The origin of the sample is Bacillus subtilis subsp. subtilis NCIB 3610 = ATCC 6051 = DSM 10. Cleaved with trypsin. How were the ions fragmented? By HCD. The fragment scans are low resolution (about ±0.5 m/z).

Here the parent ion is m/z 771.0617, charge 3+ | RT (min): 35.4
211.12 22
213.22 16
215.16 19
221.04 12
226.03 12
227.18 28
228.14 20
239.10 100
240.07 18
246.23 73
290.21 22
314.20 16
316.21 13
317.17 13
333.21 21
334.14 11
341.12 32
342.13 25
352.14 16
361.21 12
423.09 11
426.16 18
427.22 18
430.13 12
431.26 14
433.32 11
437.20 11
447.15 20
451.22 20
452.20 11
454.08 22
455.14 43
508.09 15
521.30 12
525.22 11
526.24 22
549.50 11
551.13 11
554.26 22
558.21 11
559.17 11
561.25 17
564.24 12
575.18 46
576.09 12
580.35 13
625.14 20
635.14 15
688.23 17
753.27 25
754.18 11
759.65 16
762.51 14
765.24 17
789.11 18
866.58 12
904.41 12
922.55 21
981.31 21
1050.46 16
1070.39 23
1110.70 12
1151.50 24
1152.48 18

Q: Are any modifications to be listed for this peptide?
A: Modifications to report: none.

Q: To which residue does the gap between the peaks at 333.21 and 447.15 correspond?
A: Peak-to-peak difference 113.94; matches asparagine (N), residue mass 114.04.

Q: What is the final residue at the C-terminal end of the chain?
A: The residue is lysine (K).

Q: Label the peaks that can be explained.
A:
211.12  a2
221.04  b2-H2O
239.10  b2
333.21  y3
352.14  b3
430.13  y4-NH3
447.15  y4
451.22  b4
526.24  y11++ or y16+++
558.21  y6-NH3
564.24  b5
575.18  y6
576.09  y6 13C
688.23  y7 or b14++
765.24  precursor-H2O+++
904.41  b9-H2O
922.55  b9
1050.46  y11
1151.50  y12
1152.48  y12 13C

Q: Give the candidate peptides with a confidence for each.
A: HTLVIATADHTTGGFTIGANGEK
Match confidence: 0.99

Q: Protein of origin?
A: Alkaline phosphatase 4 (phoA, P19406), residues 321 to 343.

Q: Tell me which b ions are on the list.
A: b2, b3, b4, b5 and b9.

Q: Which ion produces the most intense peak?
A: What appears at m/z 239.10 is b2, namely the first 2 residues (HT), charge 1+.